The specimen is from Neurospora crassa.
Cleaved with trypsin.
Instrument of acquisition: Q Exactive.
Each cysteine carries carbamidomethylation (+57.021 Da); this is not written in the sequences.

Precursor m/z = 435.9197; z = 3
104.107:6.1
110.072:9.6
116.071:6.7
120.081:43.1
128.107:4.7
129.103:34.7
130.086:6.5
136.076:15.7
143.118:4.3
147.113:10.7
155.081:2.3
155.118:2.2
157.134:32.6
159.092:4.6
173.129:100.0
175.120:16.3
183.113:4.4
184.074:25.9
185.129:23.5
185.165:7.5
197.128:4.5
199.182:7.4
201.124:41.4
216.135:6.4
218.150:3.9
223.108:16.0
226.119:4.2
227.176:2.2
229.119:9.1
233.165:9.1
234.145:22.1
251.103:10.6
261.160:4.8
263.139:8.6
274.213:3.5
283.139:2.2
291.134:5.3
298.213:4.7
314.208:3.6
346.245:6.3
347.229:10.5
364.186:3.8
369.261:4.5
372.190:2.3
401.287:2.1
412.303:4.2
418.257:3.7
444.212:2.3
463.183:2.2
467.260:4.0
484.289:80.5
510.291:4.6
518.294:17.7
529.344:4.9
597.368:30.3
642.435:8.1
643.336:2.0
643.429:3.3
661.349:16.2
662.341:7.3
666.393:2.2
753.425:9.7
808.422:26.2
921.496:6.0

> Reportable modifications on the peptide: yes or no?
Yes; methylation on E7.

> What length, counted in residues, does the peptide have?
12 residues in total.

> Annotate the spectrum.
y1 +K (147.113), y2 +A (218.150), y3 +K (346.245), y5 +GD (518.294), y6 +E(me) (661.349), y7 +F (808.422), b2 +SL (201.124), b3 +L (314.208), y1-H2O (129.103), y1-NH3 (130.086), y6-H2O (643.336), b2-H2O (183.113), a2 (173.129), LLA internal (298.213), GDKA internal (372.190), E(me)GDK internal (444.212), FE(me)GD internal (463.183), imm. F (120.081)

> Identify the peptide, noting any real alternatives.
SLLAIFE(me)GDKAK, strong, 90%

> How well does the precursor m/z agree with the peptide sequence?
The calculated m/z is 435.9186, so the error is +2.5 ppm.

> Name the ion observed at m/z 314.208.
The ion b3 gives the peak at m/z 314.208; it corresponds to the first 3 residues (SLL), charge 1+.